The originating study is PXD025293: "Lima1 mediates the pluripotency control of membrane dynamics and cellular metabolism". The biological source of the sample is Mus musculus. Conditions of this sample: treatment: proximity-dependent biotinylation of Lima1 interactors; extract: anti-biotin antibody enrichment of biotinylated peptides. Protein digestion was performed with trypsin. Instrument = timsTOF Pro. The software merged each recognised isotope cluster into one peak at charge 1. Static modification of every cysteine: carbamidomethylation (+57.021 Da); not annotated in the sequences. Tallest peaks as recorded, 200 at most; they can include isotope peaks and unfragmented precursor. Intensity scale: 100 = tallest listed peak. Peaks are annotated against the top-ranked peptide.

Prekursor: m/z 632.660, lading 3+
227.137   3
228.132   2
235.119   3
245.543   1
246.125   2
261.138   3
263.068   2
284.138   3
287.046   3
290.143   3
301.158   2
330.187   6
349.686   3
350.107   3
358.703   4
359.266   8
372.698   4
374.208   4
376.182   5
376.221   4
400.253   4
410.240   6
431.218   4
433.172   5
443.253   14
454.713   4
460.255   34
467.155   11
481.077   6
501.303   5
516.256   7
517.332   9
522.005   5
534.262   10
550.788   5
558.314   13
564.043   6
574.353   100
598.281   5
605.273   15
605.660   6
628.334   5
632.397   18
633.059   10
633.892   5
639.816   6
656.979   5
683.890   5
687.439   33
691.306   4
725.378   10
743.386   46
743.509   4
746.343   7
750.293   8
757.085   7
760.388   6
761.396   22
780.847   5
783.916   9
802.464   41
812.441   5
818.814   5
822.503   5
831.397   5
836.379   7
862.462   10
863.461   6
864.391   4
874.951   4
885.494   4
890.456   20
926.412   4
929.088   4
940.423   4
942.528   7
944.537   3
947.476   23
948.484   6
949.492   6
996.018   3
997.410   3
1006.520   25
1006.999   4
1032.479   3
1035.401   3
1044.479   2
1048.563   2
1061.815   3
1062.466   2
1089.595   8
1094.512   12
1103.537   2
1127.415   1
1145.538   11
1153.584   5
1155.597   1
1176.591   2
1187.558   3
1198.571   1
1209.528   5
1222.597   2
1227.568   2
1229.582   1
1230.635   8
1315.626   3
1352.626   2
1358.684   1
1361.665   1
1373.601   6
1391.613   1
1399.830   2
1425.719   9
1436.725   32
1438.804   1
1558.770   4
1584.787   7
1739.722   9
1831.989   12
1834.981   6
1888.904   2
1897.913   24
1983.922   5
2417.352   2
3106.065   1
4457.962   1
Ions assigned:
* 359.266 = y3 +LVK
* 517.332 = y5 +GT
* 574.353 = y6 +G
* 687.439 = y7 +I
* 802.464 = y8 +D
* 1006.520 = y10 +GM(+15.99)
* 1153.584 = y11 +F
* 1436.725 = y13 +PW
* 460.255 = b4
* 743.386 = b6 +PW
* 890.456 = b7 +F
* 947.476 = b8 +G
* 1094.512 = b9 +M(+15.99)
* 1209.528 = b10 +D
* 605.273 = b10 2+
* 942.528 = y10-CH4SO
* 1089.595 = y11-CH4SO
* 725.378 = b6-H2O
* 1145.538 = b10-CH4SO
* 862.462 = a7
* 948.484 = parent 2+
* 228.132 = internal-IGG
* 263.068 = internal-M(+15.99)D
* 284.138 = internal-PW
* 433.172 = internal-GM(+15.99)DI
* 750.293 = internal-PWFGM(+15.99)D
* 863.461 = a7 isotope
Ranked matches: {"KPSFPWFGM(+15.99)DIGGTLVK": "99%"}
Mods: oxidation on M9
Chemical formula: C90H134N20O23S
Calculated monoisotopic mass: 1894.9651 Da
Share of listed intensity explained: 50%
Bond coverage: 9 of 16
Source protein: Pantothenate kinase 3 (Pank3, Q8R2W9)
Protein's organism: Mus musculus
Neutral mass: 1894.958 Da
Order not fixed by the main ion series: K1-F4, P5-W6, G13-T14, L15-K17